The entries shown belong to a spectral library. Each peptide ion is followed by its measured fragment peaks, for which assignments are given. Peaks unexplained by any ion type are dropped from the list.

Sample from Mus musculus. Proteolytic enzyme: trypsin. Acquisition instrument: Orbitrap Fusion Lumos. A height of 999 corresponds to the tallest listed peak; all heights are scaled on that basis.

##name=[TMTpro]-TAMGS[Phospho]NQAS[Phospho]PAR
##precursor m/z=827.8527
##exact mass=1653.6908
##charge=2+
m/z	int	annotation
158.092	58	y(1)-NH3
175.119	418	y(1)
305.214	148	intact tag
326.182	160	y(3)-NH3
343.208	999	y(3)
406.262	308	b(1)
412.230	164	y(4)-H3PO4
449.304	66	a(2)
477.299	272	b(2)
483.267	198	y(5)-H3PO4
608.339	225	b(3)
611.326	73	y(6)-H3PO4
665.360	76	b(4)
725.368	222	y(7)-H3PO4
734.382	157	b(5)-H3PO4
778.864	367	precursor-H3PO4++
848.425	138	b(6)-H3PO4
976.484	174	b(7)-H3PO4
1047.520	89	b(8)-H3PO4
ID confidence: near certain, 99%

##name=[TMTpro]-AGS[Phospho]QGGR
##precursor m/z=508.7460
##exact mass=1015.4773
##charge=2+
m/z	int	annotation
112.087	26	R-NH3 immonium
157.108	12	y(1)-H2O
158.092	39	y(1)-NH3
175.118	81	y(1)
214.129	10	y(2)-H2O
215.113	15	y(2)-NH3
232.140	14	y(2)
272.135	17	y(3)-NH3
289.161	20	y(3)
305.214	22	intact tag
376.251	28	b(1)
417.220	49	y(4)
433.272	15	b(2)
459.757	999	precursor-H3PO4++
502.294	40	b(3)-H3PO4
543.262	18	y(6)-H3PO4
630.352	30	b(4)-H3PO4
687.374	21	b(5)-H3PO4
ID confidence: near certain, 99%